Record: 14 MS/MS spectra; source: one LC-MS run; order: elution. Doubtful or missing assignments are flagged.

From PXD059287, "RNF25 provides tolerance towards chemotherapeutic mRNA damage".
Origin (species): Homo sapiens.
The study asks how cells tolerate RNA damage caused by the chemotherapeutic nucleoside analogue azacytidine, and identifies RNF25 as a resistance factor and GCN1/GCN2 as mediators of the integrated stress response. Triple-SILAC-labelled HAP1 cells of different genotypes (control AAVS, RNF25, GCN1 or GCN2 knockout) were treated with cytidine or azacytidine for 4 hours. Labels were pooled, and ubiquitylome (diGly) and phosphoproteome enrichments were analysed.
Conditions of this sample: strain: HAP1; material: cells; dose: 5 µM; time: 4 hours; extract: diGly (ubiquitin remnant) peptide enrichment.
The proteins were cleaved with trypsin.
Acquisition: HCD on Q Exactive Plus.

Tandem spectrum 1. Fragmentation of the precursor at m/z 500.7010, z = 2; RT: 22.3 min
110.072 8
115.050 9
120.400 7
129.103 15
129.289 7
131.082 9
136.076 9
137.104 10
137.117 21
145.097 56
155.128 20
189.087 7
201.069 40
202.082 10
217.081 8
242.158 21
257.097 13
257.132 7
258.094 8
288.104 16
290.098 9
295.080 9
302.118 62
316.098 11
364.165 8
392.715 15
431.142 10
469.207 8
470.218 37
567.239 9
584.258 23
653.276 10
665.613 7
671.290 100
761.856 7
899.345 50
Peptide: TC[+125.0477]SNC[+125.0477]SK[+8.0142]
Posterior probability: 0.90
Annotation: y(5) = 671.290, a(2) = 302.118, y(6) = 899.345, y(3) = 470.218, y(4) = 584.258, y(2) = 242.158, y(1)-H2O = 137.117, y(1) = 155.128, internal C[+125.0477]S = 316.098, y(5)-H2O = 653.276, internal SN = 202.082, y(4)-NH3 = 567.239

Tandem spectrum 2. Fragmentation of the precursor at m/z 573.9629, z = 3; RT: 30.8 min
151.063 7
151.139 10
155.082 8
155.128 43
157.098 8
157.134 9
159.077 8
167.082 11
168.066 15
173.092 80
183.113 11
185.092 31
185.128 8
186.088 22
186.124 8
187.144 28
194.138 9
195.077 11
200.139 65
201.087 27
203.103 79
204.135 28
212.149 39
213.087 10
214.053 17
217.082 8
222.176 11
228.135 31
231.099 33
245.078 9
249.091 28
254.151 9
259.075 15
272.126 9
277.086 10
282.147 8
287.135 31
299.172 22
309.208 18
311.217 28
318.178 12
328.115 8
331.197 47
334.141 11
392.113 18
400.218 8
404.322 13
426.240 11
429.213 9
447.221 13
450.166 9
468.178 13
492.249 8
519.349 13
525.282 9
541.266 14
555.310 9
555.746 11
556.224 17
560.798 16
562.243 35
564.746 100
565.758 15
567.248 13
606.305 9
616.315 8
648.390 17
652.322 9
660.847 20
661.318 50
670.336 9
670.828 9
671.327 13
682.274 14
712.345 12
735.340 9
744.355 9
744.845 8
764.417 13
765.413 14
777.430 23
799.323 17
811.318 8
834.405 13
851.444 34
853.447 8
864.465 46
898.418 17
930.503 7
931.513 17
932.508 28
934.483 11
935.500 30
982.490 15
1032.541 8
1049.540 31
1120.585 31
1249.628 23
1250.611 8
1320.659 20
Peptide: TANLAEANASEEDK(+8)IK(+8)
Posterior probability: 0.99
Modifications: a heavy SILAC label on K14 and a heavy SILAC label on K16
Calculated mass: 1718.8658 Da
Precursor mass error: +0.6 ppm
Share of listed intensity explained: 27%
Annotation: b(2) = 173.092, y(7) = 864.465, y(1) = 155.128, y(9) = 1049.540, y(10) = 1120.585, b(3) = 287.135, y(8) = 935.500, y(6) = 777.430, y(11) = 1249.628, internal ANL = 299.172, y(12)^2+ = 660.847, y(12) = 1320.659, y(5) = 648.390, y(10)^2+ = 560.798, y(4) = 519.349, y(3) = 404.322, b(7) = 671.327, y(9)^2+ = 525.282, y(12)-NH3^2+ = 652.322, internal AEA = 272.126, b(2)-H2O = 155.082, b(4) = 400.218, y(11)-H2O^2+ = 616.315

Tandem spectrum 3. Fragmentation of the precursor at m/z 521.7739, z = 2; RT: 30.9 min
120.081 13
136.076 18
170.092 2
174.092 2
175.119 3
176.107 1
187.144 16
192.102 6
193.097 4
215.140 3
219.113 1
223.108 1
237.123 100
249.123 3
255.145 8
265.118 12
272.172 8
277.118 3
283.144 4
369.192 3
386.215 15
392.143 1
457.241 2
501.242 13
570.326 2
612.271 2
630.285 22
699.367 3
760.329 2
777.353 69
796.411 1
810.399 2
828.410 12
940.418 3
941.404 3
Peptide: TIEELSNAR(+10)
Posterior probability: 0.85
Modifications: a heavy SILAC label on R9
Calculated mass: 1041.5330 Da
Precursor mass error: +0.2 ppm
Share of listed intensity explained: 11%
Annotation: a(2) = 187.144, y(7) = 828.410, b(2) = 215.140, y(6) = 699.367, y(5) = 570.326, y(4) = 457.241, y(7)-H2O = 810.399

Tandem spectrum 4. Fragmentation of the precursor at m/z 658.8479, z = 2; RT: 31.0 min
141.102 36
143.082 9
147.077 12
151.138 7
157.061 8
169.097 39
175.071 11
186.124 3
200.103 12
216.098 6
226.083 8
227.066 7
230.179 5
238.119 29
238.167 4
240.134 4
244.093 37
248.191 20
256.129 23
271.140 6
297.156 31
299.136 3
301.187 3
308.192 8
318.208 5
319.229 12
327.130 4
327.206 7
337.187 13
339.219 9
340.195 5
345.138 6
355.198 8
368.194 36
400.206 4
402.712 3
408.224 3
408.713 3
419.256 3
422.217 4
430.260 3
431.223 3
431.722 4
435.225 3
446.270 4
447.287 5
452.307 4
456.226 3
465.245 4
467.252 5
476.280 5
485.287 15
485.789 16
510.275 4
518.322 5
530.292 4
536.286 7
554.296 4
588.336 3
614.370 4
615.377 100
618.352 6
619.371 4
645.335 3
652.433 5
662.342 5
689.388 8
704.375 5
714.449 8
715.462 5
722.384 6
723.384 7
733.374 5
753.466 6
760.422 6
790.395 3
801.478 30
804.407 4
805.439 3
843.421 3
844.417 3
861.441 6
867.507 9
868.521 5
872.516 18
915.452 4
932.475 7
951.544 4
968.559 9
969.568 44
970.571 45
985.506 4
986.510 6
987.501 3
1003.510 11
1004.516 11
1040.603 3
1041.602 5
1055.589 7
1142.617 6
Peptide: SSSSTNTSLLTSK(+4)
Posterior probability: 0.90
Modifications: a SILAC label on K13
Calculated mass: 1315.6769 Da
Precursor mass error: +3.3 ppm
Share of listed intensity explained: 13%
Annotation: b(3)-H2O = 244.093, a(2) = 147.077, b(2) = 175.071, y(8) = 867.507, y(9) = 968.559, y(3) = 339.219, b(2)-H2O = 157.061, y(10) = 1055.589, y(1) = 151.138, y(7) = 753.466, y(11) = 1142.617, y(2) = 238.167, y(4) = 452.307

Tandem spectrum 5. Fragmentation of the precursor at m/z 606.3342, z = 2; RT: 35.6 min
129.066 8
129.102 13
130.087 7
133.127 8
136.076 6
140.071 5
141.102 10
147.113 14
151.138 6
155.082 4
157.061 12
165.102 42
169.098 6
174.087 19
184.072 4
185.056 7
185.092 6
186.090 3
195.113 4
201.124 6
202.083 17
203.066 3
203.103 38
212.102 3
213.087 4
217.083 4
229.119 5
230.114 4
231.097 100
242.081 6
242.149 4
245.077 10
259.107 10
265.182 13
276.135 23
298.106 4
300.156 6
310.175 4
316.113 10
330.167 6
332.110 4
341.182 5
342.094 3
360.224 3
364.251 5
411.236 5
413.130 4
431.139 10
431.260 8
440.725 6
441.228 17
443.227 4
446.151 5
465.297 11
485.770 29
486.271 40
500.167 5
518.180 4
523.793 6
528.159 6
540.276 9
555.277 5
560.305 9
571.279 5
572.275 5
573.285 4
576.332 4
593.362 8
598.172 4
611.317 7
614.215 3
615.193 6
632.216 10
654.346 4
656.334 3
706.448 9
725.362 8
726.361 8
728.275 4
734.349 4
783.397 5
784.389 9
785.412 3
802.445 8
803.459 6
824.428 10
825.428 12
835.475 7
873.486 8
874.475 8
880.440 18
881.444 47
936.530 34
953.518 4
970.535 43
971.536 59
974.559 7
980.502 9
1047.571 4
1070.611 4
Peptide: FQTEIQTVNK(+4)
Posterior probability: 0.90
Modifications: a SILAC label on K10
Calculated mass: 1210.6496 Da
Precursor mass error: +3.5 ppm
Share of listed intensity explained: 13%
Annotation: y(8) = 936.530, b(2) = 276.135, y(2) = 265.182, y(4) = 465.297, b(2)-NH3 = 259.107, y(6) = 706.448, y(5) = 593.362, y(1)-H2O = 133.127, y(9)-H2O^2+ = 523.793, y(1) = 151.138, y(3) = 364.251, y(9)-NH3 = 1047.571, y(5)-NH3 = 576.332

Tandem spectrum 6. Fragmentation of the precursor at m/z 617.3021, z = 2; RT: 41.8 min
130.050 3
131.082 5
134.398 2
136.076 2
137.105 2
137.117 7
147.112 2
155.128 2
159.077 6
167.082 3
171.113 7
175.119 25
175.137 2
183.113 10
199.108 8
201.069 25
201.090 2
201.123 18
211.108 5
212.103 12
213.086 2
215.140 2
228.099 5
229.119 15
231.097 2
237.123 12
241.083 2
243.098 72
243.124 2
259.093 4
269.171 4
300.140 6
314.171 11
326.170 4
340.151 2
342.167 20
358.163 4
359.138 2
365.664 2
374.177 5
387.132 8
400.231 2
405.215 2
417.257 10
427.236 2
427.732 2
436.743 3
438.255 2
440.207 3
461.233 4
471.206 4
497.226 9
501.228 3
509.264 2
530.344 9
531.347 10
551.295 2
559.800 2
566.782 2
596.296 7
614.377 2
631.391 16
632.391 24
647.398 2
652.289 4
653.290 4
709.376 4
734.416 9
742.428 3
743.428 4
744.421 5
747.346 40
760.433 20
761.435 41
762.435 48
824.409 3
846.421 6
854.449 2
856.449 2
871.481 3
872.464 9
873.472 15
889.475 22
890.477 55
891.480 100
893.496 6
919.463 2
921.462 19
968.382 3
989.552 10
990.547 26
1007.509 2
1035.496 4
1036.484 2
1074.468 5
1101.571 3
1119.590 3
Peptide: TPNPDIVC[+125.0477]NK[+8.0142]
Posterior probability: 0.90
Annotation: y(7) = 921.462, y(3) = 497.226, b(2) = 199.108, y(4) = 596.296, y(1)-H2O = 137.117, a(2) = 171.113, y(7)^2+ = 461.233, y(2) = 269.171, y(5) = 709.376, y(8) = 1035.496, y(6) = 824.409, y(9)^2+ = 566.782, y(1) = 155.128

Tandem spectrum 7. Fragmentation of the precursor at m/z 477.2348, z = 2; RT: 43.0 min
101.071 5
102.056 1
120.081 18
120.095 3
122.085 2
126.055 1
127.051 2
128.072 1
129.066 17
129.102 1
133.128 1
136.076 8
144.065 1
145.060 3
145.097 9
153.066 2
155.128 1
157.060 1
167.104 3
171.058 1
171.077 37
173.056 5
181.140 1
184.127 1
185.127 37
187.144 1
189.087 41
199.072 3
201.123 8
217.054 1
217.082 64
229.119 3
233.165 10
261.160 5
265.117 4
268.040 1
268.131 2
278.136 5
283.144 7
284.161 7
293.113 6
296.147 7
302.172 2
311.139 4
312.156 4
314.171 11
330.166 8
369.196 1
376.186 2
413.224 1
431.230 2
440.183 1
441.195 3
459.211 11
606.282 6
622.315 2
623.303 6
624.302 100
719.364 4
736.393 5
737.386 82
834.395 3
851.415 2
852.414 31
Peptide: TDLFYER(+10)
Posterior probability: 0.98
Modifications: a heavy SILAC label on R7
Calculated mass: 952.4530 Da
Precursor mass error: +2.2 ppm
Share of listed intensity explained: 74%
Annotation: y(4) = 624.302, y(5) = 737.386, b(2) = 217.082, a(2) = 189.087, y(1) = 185.127, y(6) = 852.414, imm F = 120.081, y(2) = 314.171, internal LF-CO = 233.165, internal DL-CO = 201.123, b(3) = 330.166, imm Y = 136.076, internal FY-CO = 283.144, internal YE = 293.113, internal LF = 261.160, b(3)-H2O = 312.156, internal FY = 311.139, internal YE-CO = 265.117, internal DL = 229.119, y(6)-H2O = 834.395, b(2)-H2O = 199.072, a(3) = 302.172, internal DLF = 376.186, y(5)^2+ = 369.196, imm E = 102.056, internal FYE = 440.183

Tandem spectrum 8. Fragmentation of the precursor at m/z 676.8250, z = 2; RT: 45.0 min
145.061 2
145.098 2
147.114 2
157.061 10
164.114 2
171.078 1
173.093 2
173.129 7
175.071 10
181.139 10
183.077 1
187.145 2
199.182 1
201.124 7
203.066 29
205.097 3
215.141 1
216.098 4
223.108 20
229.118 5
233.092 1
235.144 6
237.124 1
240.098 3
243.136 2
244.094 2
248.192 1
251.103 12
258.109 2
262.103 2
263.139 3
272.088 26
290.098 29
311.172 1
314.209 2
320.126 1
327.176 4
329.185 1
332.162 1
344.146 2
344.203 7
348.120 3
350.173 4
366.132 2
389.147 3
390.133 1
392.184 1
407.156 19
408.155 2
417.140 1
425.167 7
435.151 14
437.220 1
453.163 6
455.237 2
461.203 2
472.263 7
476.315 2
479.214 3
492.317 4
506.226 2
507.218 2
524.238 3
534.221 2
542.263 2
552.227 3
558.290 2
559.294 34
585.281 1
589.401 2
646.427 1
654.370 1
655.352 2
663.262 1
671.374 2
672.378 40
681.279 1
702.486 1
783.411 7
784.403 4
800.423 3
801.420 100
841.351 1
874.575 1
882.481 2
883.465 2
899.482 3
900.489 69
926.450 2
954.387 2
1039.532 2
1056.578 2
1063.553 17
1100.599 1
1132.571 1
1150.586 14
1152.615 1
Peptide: SDSYVELSQYR(+6)
Posterior probability: 0.99
Modifications: a heavy SILAC label on R11
Calculated mass: 1351.6351 Da
Precursor mass error: +0.2 ppm
Share of listed intensity explained: 83%
Annotation: y(6) = 801.420, y(7) = 900.489, y(5) = 672.378, y(4) = 559.294, b(2) = 203.066, b(3) = 290.098, b(3)-H2O = 272.088, internal SY-CO = 223.108, y(8) = 1063.553, y(9) = 1150.586, b(4)-H2O = 435.151, internal SY = 251.103, a(2) = 175.071, y(1) = 181.139, y(6)-H2O = 783.411, a(4) = 425.167, internal LS = 201.124, y(2) = 344.203, y(3) = 472.263, internal LS-CO = 173.129, internal YV-CO = 235.144, b(4) = 453.163, internal VE = 229.118, y(2)-NH3 = 327.176, internal SYV = 350.173, internal SQ = 216.098, a(5) = 524.238, internal DSY-H2O = 348.120, internal YV = 263.139, internal SYVE = 479.214, b(5) = 552.227, b(5)-H2O = 534.221, y(7)-NH3 = 883.465, y(4)-NH3 = 542.263, y(7)-H2O = 882.481, a(3) = 262.103, y(1)-NH3 = 164.114, y(3)-NH3 = 455.237, internal EL = 243.136, internal DSY = 366.132, y(5)-NH3 = 655.352, internal YVE = 392.184, b(6)-H2O = 663.262, internal SYV-H2O = 332.162, internal LSQ = 329.185, internal EL-CO = 215.141, y(5)-H2O = 654.370, b(6) = 681.279, internal SY-H2O = 233.092, y(9)-H2O = 1132.571, internal LSQ-H2O = 311.172

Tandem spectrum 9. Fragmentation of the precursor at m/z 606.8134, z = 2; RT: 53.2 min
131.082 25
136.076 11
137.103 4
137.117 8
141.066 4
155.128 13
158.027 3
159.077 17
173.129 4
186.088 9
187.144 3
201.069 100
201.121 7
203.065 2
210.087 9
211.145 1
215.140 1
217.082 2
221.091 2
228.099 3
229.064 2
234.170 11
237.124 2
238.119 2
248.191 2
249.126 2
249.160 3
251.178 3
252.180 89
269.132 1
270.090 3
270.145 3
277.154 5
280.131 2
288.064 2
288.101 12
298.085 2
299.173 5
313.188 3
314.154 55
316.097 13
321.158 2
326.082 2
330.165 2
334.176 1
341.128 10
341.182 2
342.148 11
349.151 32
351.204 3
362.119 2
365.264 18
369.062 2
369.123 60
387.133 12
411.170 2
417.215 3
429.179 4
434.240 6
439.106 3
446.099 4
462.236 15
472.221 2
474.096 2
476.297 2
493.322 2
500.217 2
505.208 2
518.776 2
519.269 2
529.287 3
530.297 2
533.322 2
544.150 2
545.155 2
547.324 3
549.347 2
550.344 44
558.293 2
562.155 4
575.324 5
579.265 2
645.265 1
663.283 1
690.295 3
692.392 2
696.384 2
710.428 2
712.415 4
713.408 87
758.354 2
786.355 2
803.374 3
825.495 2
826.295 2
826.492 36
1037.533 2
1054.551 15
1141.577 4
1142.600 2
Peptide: ASC[+125.0477]LYGQLPK[+8.0142]
Posterior probability: 0.90
Annotation: y(2) = 252.180, y(6) = 713.408, b(3)-H2O = 369.123, internal C[+125.0477]L-CO = 314.154, y(5) = 550.344, y(7) = 826.492, internal YGQ = 349.151, a(2) = 131.082, y(3) = 365.264, b(2) = 159.077, internal LYGQ = 462.236, y(8) = 1054.551, y(1) = 155.128, internal SC[+125.0477] = 316.097, internal SC[+125.0477]-CO = 288.101, b(3) = 387.133, y(2)-H2O = 234.170, internal C[+125.0477]L = 342.148, imm Y = 136.076, internal GQ = 186.088, y(1)-H2O = 137.117, internal LY = 277.154, internal GQL = 299.173, y(9) = 1141.577, internal SC[+125.0477]L = 429.179, b(2)-H2O = 141.066, internal LY-CO = 249.160, y(4) = 493.322, b(4) = 500.217, a(4) = 472.221, y(5)-NH3 = 533.322, y(6)-NH3 = 696.384, internal YG = 221.091, y(4)-NH3 = 476.297, internal SC[+125.0477]L-H2O = 411.170, internal SC[+125.0477]-H2O = 298.085, y(8)-NH3^2+ = 519.269, internal LYG = 334.176, b(5)-H2O = 645.265, internal LP = 211.145, b(5) = 663.283

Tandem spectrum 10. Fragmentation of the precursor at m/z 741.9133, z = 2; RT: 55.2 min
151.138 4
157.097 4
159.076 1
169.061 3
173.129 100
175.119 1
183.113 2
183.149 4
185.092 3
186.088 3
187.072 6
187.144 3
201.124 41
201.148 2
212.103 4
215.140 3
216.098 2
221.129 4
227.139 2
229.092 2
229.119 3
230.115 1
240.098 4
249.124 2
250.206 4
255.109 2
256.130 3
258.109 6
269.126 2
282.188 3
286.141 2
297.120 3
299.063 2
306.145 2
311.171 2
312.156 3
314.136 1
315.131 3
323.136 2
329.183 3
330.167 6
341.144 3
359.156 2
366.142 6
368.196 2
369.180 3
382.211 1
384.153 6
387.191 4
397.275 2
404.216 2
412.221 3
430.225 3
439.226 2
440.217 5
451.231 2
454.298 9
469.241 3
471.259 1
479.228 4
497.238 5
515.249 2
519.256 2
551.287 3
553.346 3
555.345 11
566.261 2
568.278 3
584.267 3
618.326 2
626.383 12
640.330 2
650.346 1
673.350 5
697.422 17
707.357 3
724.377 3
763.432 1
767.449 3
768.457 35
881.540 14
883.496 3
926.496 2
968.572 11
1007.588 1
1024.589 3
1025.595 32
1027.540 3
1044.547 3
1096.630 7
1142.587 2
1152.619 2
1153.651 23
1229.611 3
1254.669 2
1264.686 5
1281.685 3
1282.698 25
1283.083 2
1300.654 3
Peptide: TVEGAGSIAAATGFVK(+4)
Posterior probability: 0.99
Modifications: a SILAC label on K16
Calculated mass: 1481.8028 Da
Precursor mass error: +6.3 ppm
Share of listed intensity explained: 74%
Annotation: a(2) = 173.129, b(2) = 201.124, y(8) = 768.457, y(11) = 1025.595, y(14) = 1282.698, y(13) = 1153.651, y(7) = 697.422, y(9) = 881.540, y(6) = 626.383, y(5) = 555.345, y(10) = 968.572, y(4) = 454.298, y(12) = 1096.630, internal EGA = 258.109, internal EG = 187.072, b(3) = 330.167, b(6)-H2O = 497.238, y(14)-H2O = 1264.686, b(5)-H2O = 440.217, internal EGA-H2O = 240.098, y(2) = 250.206, internal ATG-H2O = 212.103, b(4) = 387.191, y(1) = 151.138, internal GAG = 186.088, b(7)-H2O = 584.267, internal VE = 229.119, b(4)-H2O = 369.180, b(3)-H2O = 312.156, internal AGSI = 329.183, internal EGAG = 315.131, internal EG-H2O = 169.061, y(3) = 397.275, b(2)-H2O = 183.113, internal TGF = 306.145, internal VEG = 286.141, b(6) = 515.249, internal AGS = 216.098, internal ATG = 230.115, y(11)-H2O = 1007.588, internal TG = 159.076

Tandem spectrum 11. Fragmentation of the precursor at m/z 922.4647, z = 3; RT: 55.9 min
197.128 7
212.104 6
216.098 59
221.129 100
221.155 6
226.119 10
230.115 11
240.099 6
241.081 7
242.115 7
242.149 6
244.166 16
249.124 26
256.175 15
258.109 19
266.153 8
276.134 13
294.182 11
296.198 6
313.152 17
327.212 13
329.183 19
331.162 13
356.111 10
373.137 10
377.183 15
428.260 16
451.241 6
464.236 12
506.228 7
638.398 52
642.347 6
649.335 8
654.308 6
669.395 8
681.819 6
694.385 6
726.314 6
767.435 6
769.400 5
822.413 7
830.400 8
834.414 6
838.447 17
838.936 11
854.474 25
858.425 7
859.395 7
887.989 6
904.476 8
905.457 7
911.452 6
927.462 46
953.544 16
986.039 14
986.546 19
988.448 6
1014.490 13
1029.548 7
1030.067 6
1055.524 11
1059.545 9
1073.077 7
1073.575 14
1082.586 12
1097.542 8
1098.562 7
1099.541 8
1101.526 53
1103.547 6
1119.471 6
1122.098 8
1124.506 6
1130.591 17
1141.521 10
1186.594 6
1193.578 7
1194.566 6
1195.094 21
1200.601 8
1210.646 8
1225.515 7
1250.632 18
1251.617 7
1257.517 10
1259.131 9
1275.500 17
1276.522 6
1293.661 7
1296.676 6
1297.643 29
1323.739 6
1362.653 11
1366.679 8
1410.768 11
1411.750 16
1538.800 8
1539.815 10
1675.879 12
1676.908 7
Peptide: TFQEDSSPVVHQSLQEVSEPLTATK(+8)
Posterior probability: 0.99
Modifications: a heavy SILAC label on K25
Calculated mass: 2764.3647 Da
Precursor mass error: +2.7 ppm
Share of listed intensity explained: 43%
Annotation: a(2) = 221.129, y(6) = 638.398, b(2) = 249.124, y(8) = 854.474, y(22)^2+ = 1195.094, y(18)^2+ isotope = 986.546, internal QSL = 329.183, y(23)-NH3^2+ = 1250.632, y(21)^2+ = 1130.591, y(15)^2+ = 838.447, y(9) = 953.544, y(4) = 428.260, b(3) = 377.183, y(2) = 256.175, y(20)^2+ isotope = 1073.575, y(18)^2+ = 986.039, y(3) = 327.212, y(10) = 1082.586, y(15) = 1675.879, y(13) = 1410.768, y(14) isotope = 1539.815, internal QED = 373.137, y(23)^2+ = 1259.131, y(11) = 1210.646, y(14) = 1538.800, y(20)^2+ = 1073.077, y(19)^2+ = 1029.548, b(4) = 506.228, y(22)-NH3^2+ = 1186.594, y(12) = 1323.739, y(7) = 767.435, y(16)^2+ = 887.989, internal PVV = 296.198

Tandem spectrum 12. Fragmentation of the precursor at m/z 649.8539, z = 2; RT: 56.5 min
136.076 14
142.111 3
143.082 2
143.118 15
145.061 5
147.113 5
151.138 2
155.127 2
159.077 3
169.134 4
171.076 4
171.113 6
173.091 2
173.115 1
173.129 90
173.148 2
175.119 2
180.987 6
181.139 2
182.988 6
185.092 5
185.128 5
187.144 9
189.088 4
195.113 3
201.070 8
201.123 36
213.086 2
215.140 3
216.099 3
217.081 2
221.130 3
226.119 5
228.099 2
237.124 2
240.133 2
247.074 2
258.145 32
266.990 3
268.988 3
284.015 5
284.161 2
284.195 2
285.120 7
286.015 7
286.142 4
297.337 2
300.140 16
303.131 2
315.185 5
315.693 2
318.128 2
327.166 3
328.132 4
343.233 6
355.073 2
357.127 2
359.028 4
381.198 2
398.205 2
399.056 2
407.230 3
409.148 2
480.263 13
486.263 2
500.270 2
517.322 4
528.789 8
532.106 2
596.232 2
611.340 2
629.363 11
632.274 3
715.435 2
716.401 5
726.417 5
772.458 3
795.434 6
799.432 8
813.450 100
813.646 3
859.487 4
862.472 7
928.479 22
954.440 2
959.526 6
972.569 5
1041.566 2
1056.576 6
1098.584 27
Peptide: TVGIDPSPFTVR(+10)
Posterior probability: 0.99
Modifications: a heavy SILAC label on R12
Calculated mass: 1297.6906 Da
Precursor mass error: +2.1 ppm
Share of listed intensity explained: 57%
Annotation: y(7) = 813.450, a(2) = 173.129, b(2) = 201.123, b(3) = 258.145, y(10) = 1098.584, y(8) = 928.479, internal GI-CO = 143.118, y(5) = 629.363, y(7)-H2O = 795.434, internal GI = 171.113, y(1) = 185.128, internal PS = 185.092, y(6) = 716.401, internal GID = 286.142, y(7)^2+ = 407.230, b(3)-H2O = 240.133, b(5) = 486.263, y(9) = 1041.566, y(2) = 284.195, internal DP = 213.086

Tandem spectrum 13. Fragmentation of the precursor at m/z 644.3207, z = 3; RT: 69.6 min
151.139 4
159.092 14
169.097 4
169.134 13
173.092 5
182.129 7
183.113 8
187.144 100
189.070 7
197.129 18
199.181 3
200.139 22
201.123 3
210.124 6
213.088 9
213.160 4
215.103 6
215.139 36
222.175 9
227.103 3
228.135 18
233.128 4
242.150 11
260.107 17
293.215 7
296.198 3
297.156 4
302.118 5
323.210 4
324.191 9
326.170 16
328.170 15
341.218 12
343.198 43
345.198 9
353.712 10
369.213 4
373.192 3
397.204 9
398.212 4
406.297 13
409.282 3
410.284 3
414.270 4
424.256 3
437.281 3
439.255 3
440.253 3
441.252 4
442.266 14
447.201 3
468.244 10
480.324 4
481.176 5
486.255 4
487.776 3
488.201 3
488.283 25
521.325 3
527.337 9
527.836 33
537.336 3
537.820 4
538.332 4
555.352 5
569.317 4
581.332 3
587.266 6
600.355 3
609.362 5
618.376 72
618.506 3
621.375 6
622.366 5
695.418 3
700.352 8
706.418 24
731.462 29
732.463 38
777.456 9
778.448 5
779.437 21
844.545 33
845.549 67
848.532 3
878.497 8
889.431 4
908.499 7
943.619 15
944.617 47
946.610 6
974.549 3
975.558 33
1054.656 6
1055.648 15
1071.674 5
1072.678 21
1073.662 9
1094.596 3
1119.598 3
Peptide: STMVGTPYWMAPEVVTR(+6)
Posterior probability: 0.50
Annotation: y(6) = 706.418, imm W = 159.092, y(6)^2+ = 353.712, y(7) = 777.456, y(6)-NH3^2+ = 345.198, y(3)-H2O^2+ = 182.129, y(8) = 908.499, b(3)-H2O = 302.118, y(5) = 609.362, y(4) = 480.324

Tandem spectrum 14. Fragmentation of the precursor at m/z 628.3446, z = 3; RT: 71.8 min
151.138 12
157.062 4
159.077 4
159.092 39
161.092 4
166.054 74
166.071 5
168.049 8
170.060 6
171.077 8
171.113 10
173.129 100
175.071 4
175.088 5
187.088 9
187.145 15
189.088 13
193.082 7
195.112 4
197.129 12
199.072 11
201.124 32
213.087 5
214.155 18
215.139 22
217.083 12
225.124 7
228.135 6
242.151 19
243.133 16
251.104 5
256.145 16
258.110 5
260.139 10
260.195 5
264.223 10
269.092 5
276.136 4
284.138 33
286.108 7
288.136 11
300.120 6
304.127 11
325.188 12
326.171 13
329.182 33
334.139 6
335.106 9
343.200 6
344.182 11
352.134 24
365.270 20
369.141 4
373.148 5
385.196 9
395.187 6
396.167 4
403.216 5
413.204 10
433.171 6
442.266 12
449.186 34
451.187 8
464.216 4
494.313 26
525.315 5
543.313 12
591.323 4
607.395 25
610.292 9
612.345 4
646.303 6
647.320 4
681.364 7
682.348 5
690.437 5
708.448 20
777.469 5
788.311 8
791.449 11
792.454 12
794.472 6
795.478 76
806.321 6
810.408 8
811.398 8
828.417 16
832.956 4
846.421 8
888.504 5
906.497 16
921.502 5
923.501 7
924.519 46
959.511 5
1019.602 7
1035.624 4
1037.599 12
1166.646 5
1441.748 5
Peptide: TVQLTSSELESTLETLK(+4)
Posterior probability: 0.99
Modifications: a SILAC label on K17
Calculated mass: 1882.0085 Da
Precursor mass error: +1.9 ppm
Share of listed intensity explained: 56%
Annotation: a(2) = 173.129, y(7) = 795.478, y(8) = 924.519, b(3) = 329.182, b(2) = 201.124, y(4) = 494.313, y(5) = 607.395, internal LT = 215.139, y(3) = 365.270, y(6) = 708.448, internal QL = 242.151, internal QL-CO = 214.155, b(8)-H2O = 828.417, internal EL = 243.133, internal LT-CO = 187.145, internal TLE-H2O = 326.171, internal TS = 189.088, internal LT-H2O = 197.129, b(4) = 442.266, y(9) = 1037.599, internal SE = 217.083, b(5) = 543.313, y(1) = 151.138, internal QLT-H2O = 325.188, internal TLE = 344.182, internal SE-H2O = 199.072, y(2) = 264.223, internal TS-H2O = 171.077, b(8) = 846.421, y(9)-H2O = 1019.602, internal EL-H2O = 225.124, internal QLT = 343.200, internal VQ = 228.135, y(10) = 1166.646, y(7)-H2O = 777.469, b(9) = 959.511, y(6)-H2O = 690.437, y(13) = 1441.748, internal TS-CO = 161.092, y(15)-H2O^2+ = 832.956, internal SS = 175.071, internal SS-H2O = 157.062